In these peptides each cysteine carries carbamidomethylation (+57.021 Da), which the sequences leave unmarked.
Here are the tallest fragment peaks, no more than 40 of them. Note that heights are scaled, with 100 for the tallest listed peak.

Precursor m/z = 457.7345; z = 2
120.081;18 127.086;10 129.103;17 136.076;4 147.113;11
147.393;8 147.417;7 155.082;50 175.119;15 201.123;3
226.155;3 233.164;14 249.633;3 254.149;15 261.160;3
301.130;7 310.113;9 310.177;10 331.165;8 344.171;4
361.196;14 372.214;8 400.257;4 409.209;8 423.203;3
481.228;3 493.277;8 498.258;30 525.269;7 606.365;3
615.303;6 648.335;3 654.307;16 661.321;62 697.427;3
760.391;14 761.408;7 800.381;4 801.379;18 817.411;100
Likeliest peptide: PGVYHWR
Estimated confidence: 0.99
Molecular formula: C44H59N13O9
Explained intensity: 65%
Bonds covered: 6 of 6
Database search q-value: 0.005
Protein: glutamate synthase (NADH) (LOC113502498, A0A7E5WIC2)
Organism: Trichoplusia ni
Precursor neutral mass: 913.454 Da
Peptide ends: one end was not made by the enzyme
Labelled peaks: 175.119 -> y(1) | 361.196 -> y(2) | 498.258 -> y(3) | 661.321 -> y(4) | 331.165 -> y(4)++ | 760.391 -> y(5) | 817.411 -> y(6) | 409.209 -> y(6)++ | 155.082 -> b(2) | 254.149 -> b(3) | 344.171 -> y(2)-NH3 | 481.228 -> y(3)-NH3 | 800.381 -> y(6)-NH3 | 127.086 -> a(2) | 226.155 -> a(3) | 301.130 -> internal YH | 136.076 -> Y immonium

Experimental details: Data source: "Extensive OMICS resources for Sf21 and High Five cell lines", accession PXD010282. Species listed for the study: Spodoptera frugiperda and Trichoplusia ni. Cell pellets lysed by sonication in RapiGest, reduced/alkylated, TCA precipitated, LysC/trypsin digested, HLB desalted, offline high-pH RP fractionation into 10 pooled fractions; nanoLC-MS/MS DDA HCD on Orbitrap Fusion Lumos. Experimental condition: strain: High Five; material: cells; extract: tryptic peptides, high pH reversed-phase prefractionated; method: MaxQuant Andromeda peak list, HCD FTMS. Proteins were digested with trypsin. Processing: isotope clusters collapsed and converted to charge 1; other peaks left as measured.